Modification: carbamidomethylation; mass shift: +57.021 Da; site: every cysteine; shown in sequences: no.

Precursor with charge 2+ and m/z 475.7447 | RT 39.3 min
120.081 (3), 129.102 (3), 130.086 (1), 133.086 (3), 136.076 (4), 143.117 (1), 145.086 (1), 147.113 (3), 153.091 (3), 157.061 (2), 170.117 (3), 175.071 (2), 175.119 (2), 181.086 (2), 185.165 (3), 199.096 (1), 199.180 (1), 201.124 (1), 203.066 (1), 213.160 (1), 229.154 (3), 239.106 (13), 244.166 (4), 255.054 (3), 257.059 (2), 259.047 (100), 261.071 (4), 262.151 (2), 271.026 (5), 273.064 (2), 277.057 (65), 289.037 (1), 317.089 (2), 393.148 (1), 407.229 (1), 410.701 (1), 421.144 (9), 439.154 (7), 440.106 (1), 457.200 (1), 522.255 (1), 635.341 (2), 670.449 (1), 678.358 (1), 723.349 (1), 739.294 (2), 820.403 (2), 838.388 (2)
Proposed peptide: SDLLDYPK
Reliability: 90%
Modifications: none
Monoisotopic mass: 949.4757 Da
Precursor mass error: -0.9 ppm
Protein match: Exportin-7 (XPO7, Q9UIA9)
Protein positions: 878-885
Species: Homo sapiens
Specificity: one end was not made by the enzyme
Order not fixed by the main ion series: S1-D2
Assigned peaks: y1 147.113 | y2 244.166 | y3 407.229 | y4 522.255 | y5 635.341 | b2 203.066 | y1-H2O 129.102 | y1-NH3 130.086 | a2 175.071 | immonium Y 136.076

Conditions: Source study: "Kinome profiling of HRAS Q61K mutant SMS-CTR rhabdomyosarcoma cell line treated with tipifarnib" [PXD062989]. Taxon: Homo sapiens. Protein digestion was performed with trypsin. Measured on Q Exactive HF (HCD).